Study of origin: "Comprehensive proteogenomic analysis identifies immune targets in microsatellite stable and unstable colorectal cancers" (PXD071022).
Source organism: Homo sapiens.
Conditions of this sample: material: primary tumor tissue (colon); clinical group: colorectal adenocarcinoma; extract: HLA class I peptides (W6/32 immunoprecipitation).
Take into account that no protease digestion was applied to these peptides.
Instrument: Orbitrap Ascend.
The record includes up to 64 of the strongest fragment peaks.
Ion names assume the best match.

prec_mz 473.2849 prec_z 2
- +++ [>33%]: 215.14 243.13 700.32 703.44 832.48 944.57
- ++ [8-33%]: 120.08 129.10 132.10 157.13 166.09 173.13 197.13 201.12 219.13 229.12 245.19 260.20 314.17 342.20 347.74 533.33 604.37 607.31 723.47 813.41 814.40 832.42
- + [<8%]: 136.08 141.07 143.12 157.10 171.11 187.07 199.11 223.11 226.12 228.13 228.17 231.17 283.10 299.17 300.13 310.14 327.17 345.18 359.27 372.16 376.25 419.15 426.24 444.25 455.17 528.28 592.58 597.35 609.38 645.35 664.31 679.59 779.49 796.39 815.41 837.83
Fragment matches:
- y1, 132.10
- internal-VA-CO, 143.12
- internal-VA, 171.11
- internal-EV-CO, 201.12
- a2, 215.14
- internal-VK, 228.17
- internal-EV, 229.12
- b2, 243.13
- y2, 260.20
- b3, 342.20
- internal-VASS, 345.18
- y3, 359.27
- y5, 533.33
- y6, 604.37
- y7, 703.44
- y8, 832.48
Candidate peptides:
1. IEVASSVKL (0.99)
Modifications: none | Molecular formula: C42H76N10O14 | Calculated mass: 944.5542 Da | Mass error: +1.1 ppm | Bond coverage: 7 of 8 | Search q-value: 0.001 | Organism: Homo sapiens | Order not shown by the fragments: none